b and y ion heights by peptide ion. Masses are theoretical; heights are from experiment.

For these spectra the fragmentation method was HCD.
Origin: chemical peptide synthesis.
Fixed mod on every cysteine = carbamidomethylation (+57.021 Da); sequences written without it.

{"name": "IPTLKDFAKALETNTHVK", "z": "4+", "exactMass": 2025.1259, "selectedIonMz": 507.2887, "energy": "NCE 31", "msms": [[147.11, 14, "y1"], [211.14, 8, "b2"], [246.18, 9, "y2"], [443.76, 4, "b8^2"], [453.59, 4, "y12^3"], [471.26, 7, "y8^2"], [484.29, 12, "y4"], [506.77, 9, "y9^2"], [543.32, 8, "b10^2"], [570.82, 5, "y10^2"], [572.32, 5, "y15^3"], [598.33, 12, "y5"], [606.00, 32, "y16^3"], [606.34, 28, "y11^2"], [638.35, 100, "y17^3"], [699.38, 13, "y6"], [737.39, 12, "y13^2"], [801.44, 11, "y14^2"], [828.42, 13, "y7"], [857.98, 9, "y15^2"], [908.50, 5, "y16^2"], [941.51, 6, "y8"], [1012.54, 10, "y9"]]}

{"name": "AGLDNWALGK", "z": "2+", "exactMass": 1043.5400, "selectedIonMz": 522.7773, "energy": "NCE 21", "msms": [[129.07, 8, "b2"], [147.11, 11, "y1"], [204.13, 77, "y2"], [242.15, 24, "b3"], [317.22, 31, "y3"], [357.18, 19, "b4"], [388.26, 24, "y4"], [458.75, 68, "y8^2"], [471.22, 6, "b5"], [487.26, 22, "y9^2"], [574.33, 19, "y5"], [657.30, 7, "b6"], [688.38, 35, "y6"], [728.34, 10, "b7"], [803.40, 100, "y7"], [841.42, 34, "b8"], [898.44, 3, "b9"], [916.49, 17, "y8"], [973.51, 14, "y9"]]}

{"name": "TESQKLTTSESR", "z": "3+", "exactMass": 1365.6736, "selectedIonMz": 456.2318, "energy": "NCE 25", "msms": [[175.12, 3, "y1"], [231.10, 34, "b2"], [262.15, 8, "y2"], [290.14, 5, "y5^2"], [344.19, 3, "b6^2"], [391.19, 5, "y3"], [394.71, 2, "b7^2"], [461.25, 10, "y8^2"], [478.23, 14, "y4"], [525.28, 4, "y9^2"], [568.80, 100, "y10^2"], [579.27, 20, "y5"], [633.32, 15, "y11^2"], [680.32, 20, "y6"], [687.37, 4, "b6"], [788.41, 3, "b7"], [793.41, 13, "y7"], [889.46, 2, "b8"], [921.50, 7, "y8"]]}

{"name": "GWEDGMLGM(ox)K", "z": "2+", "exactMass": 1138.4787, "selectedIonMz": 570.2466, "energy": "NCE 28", "msms": [[147.11, 6, "y1"], [244.11, 100, "b2"], [294.15, 7, "y2"], [351.17, 22, "y3"], [373.15, 6, "b3"], [464.25, 14, "y4"], [488.18, 3, "b4"], [541.74, 3, "y9^2"], [595.29, 4, "y5"], [652.32, 21, "y6"], [767.34, 45, "y7"], [789.32, 1, "b7"], [896.39, 73, "y8"]]}

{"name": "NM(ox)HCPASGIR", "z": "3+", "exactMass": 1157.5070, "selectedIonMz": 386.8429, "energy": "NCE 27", "msms": [[175.12, 11, "y1"], [216.63, 3, "y4^2"], [262.09, 2, "b2"], [280.09, 6, "b4^2"], [288.20, 3, "y2"], [300.68, 6, "y6^2"], [328.62, 3, "b5^2"], [345.22, 22, "y3"], [399.14, 5, "b3"], [432.26, 100, "y4"], [449.22, 2, "y8^2"], [503.29, 19, "y5"], [522.74, 2, "y9^2"], [559.18, 23, "b4"], [600.35, 18, "y6"], [760.38, 4, "y7"]]}

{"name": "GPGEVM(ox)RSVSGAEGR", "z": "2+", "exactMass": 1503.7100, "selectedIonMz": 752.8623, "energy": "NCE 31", "msms": [[155.08, 8, "b2"], [175.12, 22, "y1"], [212.10, 8, "b3"], [232.14, 100, "y2"], [341.15, 12, "b4"], [361.18, 5, "y3"], [440.21, 8, "b5"], [459.74, 5, "y9^2"], [489.24, 10, "y5"], [576.27, 15, "y6"], [582.79, 22, "y11^2"], [637.30, 8, "b13^2"], [675.34, 10, "y7"], [675.83, 5, "y13^2"], [743.35, 27, "b7"], [762.37, 22, "y8"], [929.45, 5, "b9"], [1273.58, 25, "b13"], [1330.61, 5, "b14"]]}

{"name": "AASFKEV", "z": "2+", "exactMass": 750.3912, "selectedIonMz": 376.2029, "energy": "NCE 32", "msms": [[118.09, 18, "y1"], [143.08, 95, "b2"], [230.11, 9, "b3"], [247.13, 5, "y2"], [261.65, 1, "y4^2"], [305.17, 3, "y5^2"], [375.22, 100, "y3"], [505.28, 2, "b5"], [522.29, 24, "y4"], [609.32, 32, "y5"], [634.32, 6, "b6"], [680.36, 10, "y6"]]}